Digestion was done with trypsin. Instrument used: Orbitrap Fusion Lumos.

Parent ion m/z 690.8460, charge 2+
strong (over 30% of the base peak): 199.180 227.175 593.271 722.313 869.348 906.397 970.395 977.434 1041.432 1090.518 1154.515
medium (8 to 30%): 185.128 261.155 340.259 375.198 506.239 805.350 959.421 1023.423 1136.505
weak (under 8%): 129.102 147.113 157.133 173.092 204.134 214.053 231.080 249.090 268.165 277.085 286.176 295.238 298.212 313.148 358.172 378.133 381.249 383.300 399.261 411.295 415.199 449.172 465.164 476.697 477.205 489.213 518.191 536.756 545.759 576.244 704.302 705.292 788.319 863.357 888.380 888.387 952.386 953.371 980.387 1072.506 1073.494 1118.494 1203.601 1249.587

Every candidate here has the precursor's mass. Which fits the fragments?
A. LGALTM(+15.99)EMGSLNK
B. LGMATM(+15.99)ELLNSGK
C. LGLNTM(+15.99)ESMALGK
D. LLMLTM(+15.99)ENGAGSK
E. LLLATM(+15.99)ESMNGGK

Answer: E, LLLATM(+15.99)ESMNGGK. Match counts for b and y ions: 2 for A, 3 for B, 2 for C, 4 for D and 14 for E.

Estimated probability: 0.99
Peak annotations: y1 = 147.113; y2 = 204.134; y3 = 261.155; y4 = 375.198; y5 = 506.239; y6 = 593.271; y7 = 722.313; y8 = 869.348; y9 = 970.395; y10 = 1041.432; y11 = 1154.515; b2 = 227.175; b3 = 340.259; b4 = 411.295; y1-H2O = 129.102; y4-NH3 = 358.172; y5-NH3 = 489.213; y6-NH3 = 576.244; y7-H2O = 704.302; y7-NH3 = 705.292; y8-CH4SO = 805.350; y9-CH4SO = 906.397; y9-H2O = 952.386; y9-NH3 = 953.371; y9-H2O++ = 476.697; y10-CH4SO = 977.434; y10-H2O = 1023.423; y11-CH4SO = 1090.518; y11-H2O = 1136.505; y12-CH4SO = 1203.601; y12-H2O = 1249.587; a2 = 199.180; a4 = 383.300; internal LA-CO = 157.133; internal AT = 173.092; internal LA = 185.128; internal TM(+15.99)-H2O = 231.080; internal TM(+15.99) = 249.090; internal LAT-H2O = 268.165; internal M(+15.99)E = 277.085; internal LAT = 286.176; internal LLA = 298.212; internal TM(+15.99)E = 378.133; internal LLAT = 399.261; internal ATM(+15.99)E = 449.172; internal TM(+15.99)ES = 465.164